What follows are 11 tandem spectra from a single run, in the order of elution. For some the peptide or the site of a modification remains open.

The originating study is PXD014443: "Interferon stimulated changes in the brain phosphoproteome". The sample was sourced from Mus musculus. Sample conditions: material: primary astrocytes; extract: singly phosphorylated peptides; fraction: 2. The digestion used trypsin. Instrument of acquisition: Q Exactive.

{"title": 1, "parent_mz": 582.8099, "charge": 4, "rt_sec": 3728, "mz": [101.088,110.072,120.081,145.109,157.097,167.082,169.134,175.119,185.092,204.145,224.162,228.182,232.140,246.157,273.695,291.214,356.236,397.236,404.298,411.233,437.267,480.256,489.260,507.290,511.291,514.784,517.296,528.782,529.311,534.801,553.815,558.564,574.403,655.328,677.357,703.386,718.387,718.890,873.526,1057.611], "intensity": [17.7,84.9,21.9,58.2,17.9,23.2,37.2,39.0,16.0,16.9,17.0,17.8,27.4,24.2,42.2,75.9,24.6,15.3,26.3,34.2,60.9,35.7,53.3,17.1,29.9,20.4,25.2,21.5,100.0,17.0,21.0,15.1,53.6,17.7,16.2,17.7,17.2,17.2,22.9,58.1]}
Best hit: [iTRAQ4plex]-TSSK[iTRAQ4plex]ESS[Phospho]PVPSPTLDRK[iTRAQ4plex]
P(correct): 0.70
Alternative assignments: [iTRAQ4plex]-TSSK[iTRAQ4plex]ES[Phospho]SPVPSPTLDRK[iTRAQ4plex] (prob. 0.15)
Organism: Mus musculus
Annotation (best match): 291.214 (y(1)) | 224.162 (y(2)++) | 873.526 (y(6)) | 437.267 (y(6)++) | 1057.611 (y(8)) | 529.311 (y(8)++) | 246.157 (b(1)) | 411.233 (b(5)++) | 489.260 (b(7)-H3PO4++) | 145.109 (cleaved tag)

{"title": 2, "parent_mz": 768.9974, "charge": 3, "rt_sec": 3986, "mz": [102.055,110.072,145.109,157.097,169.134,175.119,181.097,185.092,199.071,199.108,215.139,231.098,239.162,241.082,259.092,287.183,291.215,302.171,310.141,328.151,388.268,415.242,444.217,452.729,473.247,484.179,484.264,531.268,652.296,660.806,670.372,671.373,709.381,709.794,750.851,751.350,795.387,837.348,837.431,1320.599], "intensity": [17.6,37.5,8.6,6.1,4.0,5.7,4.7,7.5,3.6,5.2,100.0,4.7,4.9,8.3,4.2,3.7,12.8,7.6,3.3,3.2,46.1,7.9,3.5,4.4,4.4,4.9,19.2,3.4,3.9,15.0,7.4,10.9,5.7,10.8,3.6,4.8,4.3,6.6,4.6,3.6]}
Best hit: [iTRAQ4plex]-AAQS[Phospho]PQQHSSGDPTEEESPV
P(correct): 0.90
Calculated monoisotopic mass: 2303.9665 Da; Bonds covered: 5 of 19; Organism: Mus musculus
Annotation: 215.139 (y(2)) | 302.171 (y(3)) | 287.183 (b(2)) | 415.242 (b(3)) | 709.794 (b(12)++) | 484.264 (b(4)-H3PO4) | 709.381 (b(6)-H3PO4) | 837.431 (b(7)-H3PO4) | 531.268 (b(9)-H3PO4++) | 1320.599 (b(12)-H3PO4) | 660.806 (b(12)-H3PO4++) | 157.097 (SP-CO internal) | 181.097 (PT-H2O internal) | 185.092 (SP internal) | 199.108 (PT internal) | 231.098 (TE internal) | 241.082 (EE-H2O internal) | 259.092 (EE internal) | 310.141 (PTE-H2O internal) | 328.151 (PTE internal) | 102.055 (imm(E)) | 110.072 (imm(H)) | 145.109 (cleaved tag)

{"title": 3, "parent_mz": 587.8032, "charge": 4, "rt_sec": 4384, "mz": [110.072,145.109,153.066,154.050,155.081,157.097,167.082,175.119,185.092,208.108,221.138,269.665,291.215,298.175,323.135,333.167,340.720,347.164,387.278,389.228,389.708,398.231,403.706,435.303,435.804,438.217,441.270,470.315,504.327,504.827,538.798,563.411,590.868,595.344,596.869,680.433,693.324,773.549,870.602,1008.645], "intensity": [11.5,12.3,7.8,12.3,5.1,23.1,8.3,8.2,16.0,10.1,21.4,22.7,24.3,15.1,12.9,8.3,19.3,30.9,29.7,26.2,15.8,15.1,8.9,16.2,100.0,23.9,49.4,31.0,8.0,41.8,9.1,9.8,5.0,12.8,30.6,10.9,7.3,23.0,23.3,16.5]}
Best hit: [iTRAQ4plex]-RAS[Phospho]PGLSM[Oxidation]PSSS[Phospho]PPIK[iTRAQ4plex]K[iTRAQ4plex]
P(correct): 0.75
Alternative assignments: [iTRAQ4plex]-RAS[Phospho]PGLS[Phospho]M[Oxidation]PSSSPPIK[iTRAQ4plex]K[iTRAQ4plex] (prob. 0.15)
Organism: Mus musculus
Annotation (best match): 291.215 (y(1)) | 563.411 (y(2)) | 773.549 (y(4)) | 387.278 (y(4)++) | 870.602 (y(5)) | 435.804 (y(5)++) | 693.324 (b(5)) | 347.164 (b(5)++) | 403.706 (b(6)++) | 470.315 (y(6)-H3PO4++) | 441.270 (b(3)-H3PO4) | 221.138 (b(3)-H3PO4++) | 269.665 (b(4)-H3PO4++) | 595.344 (b(5)-H3PO4) | 298.175 (b(5)-H3PO4++) | 398.231 (b(7)-H3PO4++) | 438.217 (b(7)-H2O++) | 155.081 (PG internal) | 157.097 (PS-CO internal) | 167.082 (PS-H2O internal) | 185.092 (PS internal) | 145.109 (cleaved tag)

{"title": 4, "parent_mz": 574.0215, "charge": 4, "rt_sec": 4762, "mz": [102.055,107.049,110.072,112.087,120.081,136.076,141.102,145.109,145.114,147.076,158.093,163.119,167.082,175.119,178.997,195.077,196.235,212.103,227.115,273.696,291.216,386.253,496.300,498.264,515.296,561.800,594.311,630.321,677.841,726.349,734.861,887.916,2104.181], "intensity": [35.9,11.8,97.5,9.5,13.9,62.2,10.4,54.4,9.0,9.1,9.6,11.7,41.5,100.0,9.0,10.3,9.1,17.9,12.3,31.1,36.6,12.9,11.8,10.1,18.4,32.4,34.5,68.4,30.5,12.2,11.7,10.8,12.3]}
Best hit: [iTRAQ4plex]-LQEDPNYS[Phospho]PQRFPNAHR
P(correct): 0.99
Calculated monoisotopic mass: 2292.0559 Da; Bonds covered: 6 of 16; Organism: Mus musculus
Annotation: 175.119 (y(1)) | 594.311 (y(5)) | 561.800 (y(9)++) | 386.253 (b(2)) | 515.296 (b(3)) | 630.321 (b(4)) | 158.093 (y(1)-NH3) | 677.841 (y(11)-H3PO4++) | 734.861 (y(12)-H3PO4++) | 498.264 (b(3)-NH3) | 212.103 (PN internal) | 102.055 (imm(E)) | 110.072 (imm(H)) | 112.087 (imm(R-NH3)) | 120.081 (imm(F)) | 136.076 (imm(Y)) | 145.109 (cleaved tag)

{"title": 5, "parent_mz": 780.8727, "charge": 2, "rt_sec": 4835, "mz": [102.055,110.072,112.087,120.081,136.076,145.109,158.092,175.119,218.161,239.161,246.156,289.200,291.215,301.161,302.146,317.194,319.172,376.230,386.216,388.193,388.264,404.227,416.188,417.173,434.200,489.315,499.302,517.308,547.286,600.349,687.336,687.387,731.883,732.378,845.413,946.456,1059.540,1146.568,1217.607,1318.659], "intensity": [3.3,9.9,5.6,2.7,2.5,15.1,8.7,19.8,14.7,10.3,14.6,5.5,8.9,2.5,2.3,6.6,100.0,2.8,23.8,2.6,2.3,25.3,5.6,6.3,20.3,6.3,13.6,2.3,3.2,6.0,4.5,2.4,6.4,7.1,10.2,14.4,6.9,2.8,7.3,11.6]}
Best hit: [iTRAQ4plex]-TASLTSAAS[Phospho]IDGSR
P(correct): 0.60
Alternative assignments: [iTRAQ4plex]-TASLTS[Phospho]AASIDGSR (prob. 0.35)
Organism: Mus musculus
Annotation (best match): 175.119 (y(1)) | 319.172 (y(3)) | 434.200 (y(4)) | 547.286 (y(5)) | 246.156 (b(1)) | 317.194 (b(2)) | 404.227 (b(3)) | 517.308 (b(4)) | 158.092 (y(1)-NH3) | 301.161 (y(3)-H2O) | 302.146 (y(3)-NH3) | 416.188 (y(4)-H2O) | 417.173 (y(4)-NH3) | 687.336 (y(7)-H3PO4) | 845.413 (y(9)-H3PO4) | 946.456 (y(10)-H3PO4) | 1059.540 (y(11)-H3PO4) | 1146.568 (y(12)-H3PO4) | 1217.607 (y(13)-H3PO4) | 386.216 (b(3)-H2O) | 499.302 (b(4)-H2O) | 600.349 (b(5)-H2O) | 218.161 (a(1)) | 289.200 (a(2)) | 376.230 (a(3)) | 489.315 (a(4)) | 731.883 (precursor-H3PO4++) | 112.087 (imm(R-NH3)) | 145.109 (cleaved tag) | 732.378 (precursor-H3PO4++ iso1)

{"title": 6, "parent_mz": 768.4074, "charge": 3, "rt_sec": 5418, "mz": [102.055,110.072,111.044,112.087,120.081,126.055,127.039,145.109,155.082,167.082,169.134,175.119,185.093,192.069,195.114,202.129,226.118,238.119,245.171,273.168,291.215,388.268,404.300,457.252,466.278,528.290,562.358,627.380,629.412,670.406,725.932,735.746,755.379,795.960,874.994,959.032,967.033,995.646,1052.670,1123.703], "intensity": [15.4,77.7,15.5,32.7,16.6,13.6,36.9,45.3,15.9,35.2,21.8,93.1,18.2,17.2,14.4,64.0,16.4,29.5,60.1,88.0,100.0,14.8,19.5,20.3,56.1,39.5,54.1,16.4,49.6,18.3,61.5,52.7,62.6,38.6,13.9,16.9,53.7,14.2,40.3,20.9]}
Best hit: [iTRAQ4plex]-GAPSASAS[Phospho]PTEAGPLRPQIK[iTRAQ4plex]
P(correct): 0.90
Alternative assignments: [iTRAQ4plex]-GAPSAS[Phospho]ASPTEAGPLRPQIK[iTRAQ4plex] (prob. 0.10)
Calculated monoisotopic mass: 2302.1926 Da; Bonds covered: 11 of 19; Organism: Mus musculus
Annotation (best match): 291.215 (y(1)) | 404.300 (y(2)) | 629.412 (y(4)) | 995.646 (y(7)) | 1052.670 (y(8)) | 1123.703 (y(9)) | 562.358 (y(9)++) | 725.932 (y(12)++) | 202.129 (b(1)) | 273.168 (b(2)) | 457.252 (b(4)) | 528.290 (b(5)) | 795.960 (y(14)-H3PO4++) | 874.994 (y(16)-H3PO4++) | 967.033 (y(18)-H3PO4++) | 755.379 (b(8)-H3PO4) | 245.171 (a(2)) | 735.746 (precursor-H3PO4+++) | 155.082 (GP internal) | 167.082 (PS-H2O internal) | 185.093 (PS internal) | 226.118 (PQ internal) | 102.055 (imm(E)) | 112.087 (imm(R-NH3)) | 145.109 (cleaved tag)

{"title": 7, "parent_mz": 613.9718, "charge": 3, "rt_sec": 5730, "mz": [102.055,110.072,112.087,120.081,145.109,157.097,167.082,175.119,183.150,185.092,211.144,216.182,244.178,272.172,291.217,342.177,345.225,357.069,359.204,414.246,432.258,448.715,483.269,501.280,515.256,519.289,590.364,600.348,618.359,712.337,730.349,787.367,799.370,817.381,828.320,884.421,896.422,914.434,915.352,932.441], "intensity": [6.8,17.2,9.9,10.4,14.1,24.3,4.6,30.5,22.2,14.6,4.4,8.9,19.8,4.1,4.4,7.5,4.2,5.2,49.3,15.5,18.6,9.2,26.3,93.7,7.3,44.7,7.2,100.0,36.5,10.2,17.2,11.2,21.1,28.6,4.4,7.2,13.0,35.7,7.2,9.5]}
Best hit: [iTRAQ4plex]-VTSSVPLPSGGTSS[Phospho]PSR
P(correct): 0.80
Alternative assignments: [iTRAQ4plex]-VTSSVPLPSGGTS[Phospho]SPSR (prob. 0.15)
Organism: Mus musculus
Annotation (best match): 175.119 (y(1)) | 359.204 (y(3)) | 828.320 (y(8)) | 915.352 (y(9)) | 244.178 (b(1)) | 345.225 (b(2)) | 432.258 (b(3)) | 519.289 (b(4)) | 618.359 (b(5)) | 342.177 (y(3)-NH3) | 515.256 (y(5)-H3PO4) | 730.349 (y(8)-H3PO4) | 817.381 (y(9)-H3PO4) | 914.434 (y(10)-H3PO4) | 414.246 (b(3)-H2O) | 501.280 (b(4)-H2O) | 600.348 (b(5)-H2O) | 216.182 (a(1)) | 590.364 (a(5)) | 157.097 (PS-CO internal) | 167.082 (PS-H2O internal) | 183.150 (PL-CO internal) | 185.092 (PS internal) | 211.144 (PL internal) | 112.087 (imm(R-NH3)) | 145.109 (cleaved tag)

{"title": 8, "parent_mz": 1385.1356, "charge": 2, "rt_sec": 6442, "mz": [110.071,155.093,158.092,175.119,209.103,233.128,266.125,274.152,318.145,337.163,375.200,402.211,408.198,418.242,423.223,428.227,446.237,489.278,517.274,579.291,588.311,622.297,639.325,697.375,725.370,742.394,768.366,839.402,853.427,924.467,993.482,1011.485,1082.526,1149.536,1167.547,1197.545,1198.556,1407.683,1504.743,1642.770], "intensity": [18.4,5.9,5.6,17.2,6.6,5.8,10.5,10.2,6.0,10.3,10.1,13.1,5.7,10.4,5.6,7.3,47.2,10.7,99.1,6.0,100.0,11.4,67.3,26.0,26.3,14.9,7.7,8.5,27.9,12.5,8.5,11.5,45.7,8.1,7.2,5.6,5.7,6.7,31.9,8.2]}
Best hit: [iTRAQ4plex]-ETAAAHQASSS[Phospho]PPIDAATAEPYGFR
P(correct): 0.55
Alternative assignments: [iTRAQ4plex]-ETAAAHQAS[Phospho]SSPPIDAATAEPYGFR (prob. 0.30); [iTRAQ4plex]-ETAAAHQASS[Phospho]SPPIDAATAEPYGFR (prob. 0.10)
Organism: Mus musculus
Annotation (best match): 175.119 (y(1)) | 639.325 (y(5)) | 768.366 (y(6)) | 839.402 (y(7)) | 1082.526 (y(10)) | 1197.545 (y(11)) | 1407.683 (y(13)) | 1504.743 (y(14)) | 274.152 (b(1)) | 375.200 (b(2)) | 446.237 (b(3)) | 517.274 (b(4)) | 588.311 (b(5)) | 725.370 (b(6)) | 853.427 (b(7)) | 924.467 (b(8)) | 158.092 (y(1)-NH3) | 622.297 (y(5)-NH3) | 428.227 (b(3)-H2O) | 993.482 (b(9)-H2O) | 1167.547 (b(11)-H3PO4) | 418.242 (a(3)) | 489.278 (a(4)) | 697.375 (a(6)) | 209.103 (AH internal) | 266.125 (HQ internal) | 318.145 (PYG internal) | 337.163 (AHQ internal) | 408.198 (AAHQ internal) | 423.223 (PPID internal) | 110.071 (imm(H)) | 1198.556 (y(11) iso1)

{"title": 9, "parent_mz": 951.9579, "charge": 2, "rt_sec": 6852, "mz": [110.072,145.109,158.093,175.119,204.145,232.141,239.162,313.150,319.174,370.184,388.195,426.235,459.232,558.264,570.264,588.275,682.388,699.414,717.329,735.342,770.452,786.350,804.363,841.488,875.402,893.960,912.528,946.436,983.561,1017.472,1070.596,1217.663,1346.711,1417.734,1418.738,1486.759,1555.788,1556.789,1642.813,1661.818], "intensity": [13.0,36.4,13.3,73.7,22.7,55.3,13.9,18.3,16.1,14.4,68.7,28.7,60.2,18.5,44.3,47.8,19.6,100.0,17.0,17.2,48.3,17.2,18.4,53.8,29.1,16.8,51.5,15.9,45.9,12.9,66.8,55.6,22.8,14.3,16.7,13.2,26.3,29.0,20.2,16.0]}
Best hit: [iTRAQ4plex]-SSS[Phospho]AEFSAAAAPGSALVR
P(correct): 0.99
Calculated monoisotopic mass: 1901.9006 Da; Bonds covered: 12 of 17; Organism: Mus musculus
Annotation: 175.119 (y(1)) | 699.414 (y(7)) | 770.452 (y(8)) | 841.488 (y(9)) | 912.528 (y(10)) | 983.561 (y(11)) | 1070.596 (y(12)) | 1217.663 (y(13)) | 1346.711 (y(14)) | 1417.734 (y(15)) | 232.141 (b(1)) | 319.174 (b(2)) | 158.093 (y(1)-NH3) | 682.388 (y(7)-NH3) | 1486.759 (y(16)-H3PO4) | 388.195 (b(3)-H3PO4) | 459.232 (b(4)-H3PO4) | 588.275 (b(5)-H3PO4) | 735.342 (b(6)-H3PO4) | 204.145 (a(1)) | 313.150 (APGS internal) | 426.235 (PGSAL internal) | 145.109 (cleaved tag) | 1418.738 (y(15) iso1)

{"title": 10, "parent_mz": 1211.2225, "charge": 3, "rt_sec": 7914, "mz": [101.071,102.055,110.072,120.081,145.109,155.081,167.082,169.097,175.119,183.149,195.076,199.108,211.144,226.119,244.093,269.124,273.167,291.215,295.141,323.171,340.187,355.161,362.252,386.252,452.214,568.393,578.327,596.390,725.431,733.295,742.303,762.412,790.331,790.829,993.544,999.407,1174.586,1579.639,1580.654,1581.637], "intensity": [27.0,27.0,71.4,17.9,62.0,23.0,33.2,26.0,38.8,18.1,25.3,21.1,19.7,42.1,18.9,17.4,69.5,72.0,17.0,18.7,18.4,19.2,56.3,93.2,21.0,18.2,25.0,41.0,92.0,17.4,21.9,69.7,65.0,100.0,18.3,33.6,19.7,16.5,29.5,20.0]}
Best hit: [iTRAQ4plex]-QLPLEPGNPT[Phospho]GQIS[Phospho]PQPAPPQEEC[Carbamidomethyl]PSSEAK[iTRAQ4plex]
P(correct): 0.85
Calculated monoisotopic mass: 3630.6558 Da; Bonds covered: 9 of 29; Organism: Mus musculus
Annotation: 291.215 (y(1)) | 362.252 (y(2)) | 578.327 (y(4)) | 762.412 (y(6)) | 273.167 (b(1)) | 386.252 (b(2)) | 596.390 (b(4)) | 725.431 (b(5)) | 993.544 (b(8)) | 568.393 (a(4)) | 269.124 (PGN internal) | 323.171 (PQP internal) | 340.187 (PLE internal) | 355.161 (PQE internal) | 452.214 (PPQE internal) | 101.071 (imm(Q)) | 102.055 (imm(E)) | 145.109 (cleaved tag)

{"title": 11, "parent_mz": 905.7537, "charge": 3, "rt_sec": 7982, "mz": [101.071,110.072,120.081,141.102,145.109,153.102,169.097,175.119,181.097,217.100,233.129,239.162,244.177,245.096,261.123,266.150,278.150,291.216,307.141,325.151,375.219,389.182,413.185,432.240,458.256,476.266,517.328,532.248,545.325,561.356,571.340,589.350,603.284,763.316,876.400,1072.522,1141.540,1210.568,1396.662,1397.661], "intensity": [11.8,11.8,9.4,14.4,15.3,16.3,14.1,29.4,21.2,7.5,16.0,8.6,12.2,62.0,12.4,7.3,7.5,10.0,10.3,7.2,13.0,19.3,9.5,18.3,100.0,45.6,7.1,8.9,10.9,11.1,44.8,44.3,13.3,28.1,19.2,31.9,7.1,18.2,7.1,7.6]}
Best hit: [iTRAQ4plex]-VMTIPYQPM[Oxidation]PASS[Phospho]PVIC[Carbamidomethyl]AGGQDR
P(correct): 0.90
Alternative assignments: [iTRAQ4plex]-VMTIPYQPM[Oxidation]PAS[Phospho]SPVIC[Carbamidomethyl]AGGQDR (prob. 0.05)
Calculated monoisotopic mass: 2714.2389 Da; Bonds covered: 10 of 22; Organism: Mus musculus
Annotation (best match): 175.119 (y(1)) | 532.248 (y(5)) | 603.284 (y(6)) | 763.316 (y(7)) | 876.400 (y(8)) | 1072.522 (y(10)) | 244.177 (b(1)) | 375.219 (b(2)) | 476.266 (b(3)) | 589.350 (b(4)) | 1141.540 (y(11)-H3PO4) | 1396.662 (y(14)-H3PO4) | 458.256 (b(3)-H2O) | 571.340 (b(4)-H2O) | 561.356 (a(4)) | 141.102 (PA-CO internal) | 169.097 (PA internal) | 217.100 (PM[Oxidation]-CO internal) | 233.129 (PY-CO internal) | 245.096 (PM[Oxidation] internal) | 261.123 (PY internal) | 389.182 (PYQ internal) | 413.185 (PM[Oxidation]PA internal) | 101.071 (imm(Q)) | 145.109 (cleaved tag) | 1397.661 (y(14)-H3PO4 iso1)